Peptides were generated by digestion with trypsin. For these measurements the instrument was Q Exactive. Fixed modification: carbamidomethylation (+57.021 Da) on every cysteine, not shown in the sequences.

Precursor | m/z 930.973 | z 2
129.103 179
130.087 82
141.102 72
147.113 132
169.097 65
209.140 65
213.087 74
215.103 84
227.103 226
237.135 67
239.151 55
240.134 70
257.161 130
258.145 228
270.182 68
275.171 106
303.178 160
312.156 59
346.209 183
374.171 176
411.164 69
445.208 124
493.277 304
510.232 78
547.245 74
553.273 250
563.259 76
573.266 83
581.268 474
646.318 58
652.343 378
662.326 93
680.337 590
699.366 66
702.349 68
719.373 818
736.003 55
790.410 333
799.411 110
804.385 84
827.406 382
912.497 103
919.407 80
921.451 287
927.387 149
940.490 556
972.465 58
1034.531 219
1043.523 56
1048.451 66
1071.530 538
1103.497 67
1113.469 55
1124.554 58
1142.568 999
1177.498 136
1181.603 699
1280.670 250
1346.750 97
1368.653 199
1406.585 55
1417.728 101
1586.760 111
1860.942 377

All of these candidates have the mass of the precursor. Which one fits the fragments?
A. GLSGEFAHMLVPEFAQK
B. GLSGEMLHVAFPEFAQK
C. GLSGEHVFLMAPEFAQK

GLSGEHVFLMAPEFAQK, option C.

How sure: almost certain
Interpreted peaks: 147.113 = y1 +K; 275.171 = y2 +Q; 346.209 = y3 +A; 493.277 = y4 +F; 719.373 = y6 +PE; 790.410 = y7 +A; 921.451 = y8 +M; 1034.531 = y9 +L; 1181.603 = y10 +F; 1280.670 = y11 +V; 1417.728 = y12 +H; 258.145 = b3 +GLS; 581.268 = b6 +GEH; 680.337 = b7 +V; 827.406 = b8 +F; 940.490 = b9 +L; 1071.530 = b10 +M; 1142.568 = b11 +A; 1368.653 = b13 +PE; 1586.760 = b15 +FA; 129.103 = y1-H2O; 130.087 = y1-NH3; 257.161 = y2-H2O; 702.349 = y6-NH3; 240.134 = b3-H2O; 563.259 = b6-H2O; 662.326 = b7-H2O; 1124.554 = b11-H2O; 553.273 = a6; 652.343 = a7; 799.411 = a8; 912.497 = a9; 1860.942 = parent; 141.102 = internal AP-CO; 169.097 = internal AP; 209.140 = internal HV-CO; 227.103 = internal PE; 237.135 = internal HV; 374.171 = internal PEF; 411.164 = internal SGEH; 445.208 = internal APEF; 573.266 = internal PEFAQ